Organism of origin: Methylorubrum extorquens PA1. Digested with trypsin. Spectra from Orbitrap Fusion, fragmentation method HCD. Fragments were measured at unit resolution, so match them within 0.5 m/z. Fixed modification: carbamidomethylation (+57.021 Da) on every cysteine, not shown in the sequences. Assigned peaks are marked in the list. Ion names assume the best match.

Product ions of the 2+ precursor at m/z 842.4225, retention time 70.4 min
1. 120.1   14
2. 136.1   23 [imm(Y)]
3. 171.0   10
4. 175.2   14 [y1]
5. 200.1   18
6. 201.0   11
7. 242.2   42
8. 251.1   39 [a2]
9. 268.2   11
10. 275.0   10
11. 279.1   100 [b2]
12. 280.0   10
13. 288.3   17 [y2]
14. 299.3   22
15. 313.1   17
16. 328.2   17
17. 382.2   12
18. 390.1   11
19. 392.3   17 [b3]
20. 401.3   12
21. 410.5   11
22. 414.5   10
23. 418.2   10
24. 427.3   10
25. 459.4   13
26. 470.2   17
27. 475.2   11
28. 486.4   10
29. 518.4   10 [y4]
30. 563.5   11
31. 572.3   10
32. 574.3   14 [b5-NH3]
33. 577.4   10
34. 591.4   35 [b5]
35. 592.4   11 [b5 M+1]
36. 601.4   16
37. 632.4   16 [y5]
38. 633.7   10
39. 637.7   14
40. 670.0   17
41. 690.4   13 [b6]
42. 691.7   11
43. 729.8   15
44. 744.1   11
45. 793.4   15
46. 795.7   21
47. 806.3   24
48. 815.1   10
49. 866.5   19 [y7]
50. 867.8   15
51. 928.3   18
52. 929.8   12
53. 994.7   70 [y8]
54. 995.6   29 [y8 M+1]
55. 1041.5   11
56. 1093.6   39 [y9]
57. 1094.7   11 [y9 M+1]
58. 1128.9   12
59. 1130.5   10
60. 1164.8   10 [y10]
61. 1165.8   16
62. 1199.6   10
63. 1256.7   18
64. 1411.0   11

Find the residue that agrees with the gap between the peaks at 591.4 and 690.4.
With a residue mass of 99.1, valine (V) matches the gap of 99.0.

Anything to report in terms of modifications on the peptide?
Negative.

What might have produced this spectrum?
DYIQAVQAYNTEIR
Reliability: 99%

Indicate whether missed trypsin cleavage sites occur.
None were missed.

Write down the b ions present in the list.
b2, b3, b5 and b6.